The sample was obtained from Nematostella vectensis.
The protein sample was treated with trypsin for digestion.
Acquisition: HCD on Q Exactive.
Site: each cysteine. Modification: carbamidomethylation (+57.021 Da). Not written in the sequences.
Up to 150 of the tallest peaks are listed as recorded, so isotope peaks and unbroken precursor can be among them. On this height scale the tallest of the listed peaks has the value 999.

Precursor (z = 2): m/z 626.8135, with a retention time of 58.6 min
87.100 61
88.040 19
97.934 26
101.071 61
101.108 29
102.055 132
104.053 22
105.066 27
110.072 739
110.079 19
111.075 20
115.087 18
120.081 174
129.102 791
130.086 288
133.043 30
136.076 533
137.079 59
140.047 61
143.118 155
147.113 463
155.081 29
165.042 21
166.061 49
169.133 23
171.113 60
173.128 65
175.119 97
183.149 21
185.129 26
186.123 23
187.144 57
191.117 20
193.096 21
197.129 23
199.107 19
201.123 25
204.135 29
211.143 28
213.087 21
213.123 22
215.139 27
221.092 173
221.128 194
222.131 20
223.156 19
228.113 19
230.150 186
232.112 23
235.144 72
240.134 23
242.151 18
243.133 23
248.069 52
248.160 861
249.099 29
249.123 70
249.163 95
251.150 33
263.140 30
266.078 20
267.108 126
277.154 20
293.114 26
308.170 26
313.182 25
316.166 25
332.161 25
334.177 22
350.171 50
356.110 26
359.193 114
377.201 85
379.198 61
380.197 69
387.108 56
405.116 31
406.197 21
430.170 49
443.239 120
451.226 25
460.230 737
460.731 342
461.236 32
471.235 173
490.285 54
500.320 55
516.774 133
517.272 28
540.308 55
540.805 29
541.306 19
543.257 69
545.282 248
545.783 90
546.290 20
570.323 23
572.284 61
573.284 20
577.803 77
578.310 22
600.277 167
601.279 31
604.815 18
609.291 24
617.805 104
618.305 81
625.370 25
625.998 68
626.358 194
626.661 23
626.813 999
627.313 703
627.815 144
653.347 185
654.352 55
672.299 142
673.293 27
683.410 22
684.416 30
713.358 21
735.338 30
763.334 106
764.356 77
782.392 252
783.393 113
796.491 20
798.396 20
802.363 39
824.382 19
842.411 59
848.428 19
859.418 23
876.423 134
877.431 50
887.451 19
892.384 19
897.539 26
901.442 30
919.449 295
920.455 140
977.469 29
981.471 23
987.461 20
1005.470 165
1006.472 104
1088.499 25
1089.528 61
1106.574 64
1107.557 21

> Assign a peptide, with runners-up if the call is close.
YGIHEYLETK, probability 0.99

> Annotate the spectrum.
precursor²⁺ = 626.81, y2 = 248.16, y1-H2O = 129.10, imm. H = 110.07, y7²⁺ = 460.23, precursor²⁺ isotope = 627.31, imm. Y = 136.08, y1 = 147.11, y7²⁺ isotope = 460.73, y7 = 919.45, y1-NH3 = 130.09, y6 = 782.39, y9²⁺ = 545.28, y2-H2O = 230.15, y5 = 653.35, b2 = 221.09, b4 = 471.24, b5 = 600.28, b8 = 1005.47, int. GI-CO = 143.12, precursor²⁺ 2nd isotope = 627.82, y7 isotope = 920.46, b7 = 876.42, y8²⁺ = 516.77, imm. E = 102.06, int. HE = 267.11, a4 = 443.24, y3-H2O = 359.19, y6 isotope = 783.39, b6 = 763.33, b8 isotope = 1006.47, precursor-H2O²⁺ = 617.81, y2 isotope = 249.16, y9²⁺ isotope = 545.78, y3 = 377.20, precursor-H2O²⁺ isotope = 618.31, int. IHEY = 543.26, a5 = 572.28, int. GI = 171.11, imm. Y isotope = 137.08, y5 isotope = 654.35, y4 = 490.29, b7 isotope = 877.43, int. HEY = 430.17, int. IH = 251.15, y7²⁺ 2nd isotope = 461.24, b5 isotope = 601.28, y7-H2O = 901.44, a8 = 977.47, int. HE-H2O = 249.10, imm. K = 101.11, y8²⁺ isotope = 517.27, int. LE-CO = 215.14, int. EY = 293.11, int. GIH = 308.17, y7-H2O²⁺ = 451.23, b9-H2O = 1088.50, b3-H2O = 316.17, int. LE = 243.13, b3 = 334.18, a2 = 193.10, int. EYL = 406.20, y9²⁺ 2nd isotope = 546.29, a5 isotope = 573.28, int. YL = 277.15, imm. H isotope = 111.08, b8-H2O = 987.46, a7 = 848.43, int. IH-CO = 223.16

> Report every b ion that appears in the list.
b2, b3, b4, b5, b6, b7 and b8.